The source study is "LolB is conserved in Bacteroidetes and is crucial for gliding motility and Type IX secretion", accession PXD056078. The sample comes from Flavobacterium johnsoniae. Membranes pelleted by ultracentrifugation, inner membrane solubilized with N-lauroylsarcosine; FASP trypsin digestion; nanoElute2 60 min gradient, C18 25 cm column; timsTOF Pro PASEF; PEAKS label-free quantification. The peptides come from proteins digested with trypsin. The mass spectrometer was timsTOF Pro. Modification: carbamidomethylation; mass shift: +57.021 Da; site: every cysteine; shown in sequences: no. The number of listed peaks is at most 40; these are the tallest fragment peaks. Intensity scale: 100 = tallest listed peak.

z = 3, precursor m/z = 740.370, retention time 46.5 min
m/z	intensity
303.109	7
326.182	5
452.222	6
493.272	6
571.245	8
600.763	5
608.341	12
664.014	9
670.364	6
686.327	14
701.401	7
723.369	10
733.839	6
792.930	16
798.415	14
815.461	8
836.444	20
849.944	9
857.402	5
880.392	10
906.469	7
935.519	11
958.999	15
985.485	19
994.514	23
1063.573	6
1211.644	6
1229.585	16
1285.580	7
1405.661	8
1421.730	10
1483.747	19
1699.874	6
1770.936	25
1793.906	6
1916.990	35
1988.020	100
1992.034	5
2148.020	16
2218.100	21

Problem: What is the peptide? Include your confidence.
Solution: ACAFADPFKFEVLDDKAFK, probability 0.99

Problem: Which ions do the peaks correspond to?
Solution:
b3 303.109
y5 608.341
y11^2+ 670.364
y6 723.369
y7 836.444
y14^2+ 849.944
y8 935.519
y16^2+ 958.999
y17^2+ 994.514
y10 1211.644
y16 1916.990
y17 1988.020
y18 2148.020

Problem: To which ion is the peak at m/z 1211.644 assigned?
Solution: The peak at m/z 1211.644 is y10: the last 10 residues (FEVLDDKAFK), charge 1+.

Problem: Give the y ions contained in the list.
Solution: y5, y6, y7, y8, y10, y11, y14, y16, y17 and y18.